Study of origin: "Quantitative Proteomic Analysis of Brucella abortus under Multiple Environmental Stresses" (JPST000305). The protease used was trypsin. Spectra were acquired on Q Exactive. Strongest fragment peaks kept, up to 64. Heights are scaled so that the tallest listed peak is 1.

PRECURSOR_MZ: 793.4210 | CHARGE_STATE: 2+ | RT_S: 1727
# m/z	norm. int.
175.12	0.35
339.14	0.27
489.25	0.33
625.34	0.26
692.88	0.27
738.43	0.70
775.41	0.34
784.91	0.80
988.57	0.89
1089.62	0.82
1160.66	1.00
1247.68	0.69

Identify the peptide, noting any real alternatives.
  SNHSATHLLHEALR | 0.90

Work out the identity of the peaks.
175.12: y1 | 625.34: y5 | 738.43: y6 | 988.57: y8 | 1089.62: y9 | 1160.66: y10 | 1247.68: y11 | 692.88: y12^2 | 339.14: b3 | 784.91: p-NH3^2

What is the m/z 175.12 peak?
At m/z 175.12 the ion is y1, which denotes the last residue (R), charge 1+.

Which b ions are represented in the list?
b3.

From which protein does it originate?
Alanine--tRNA ligase (alaS, Q57CU0), residues 562 to 575.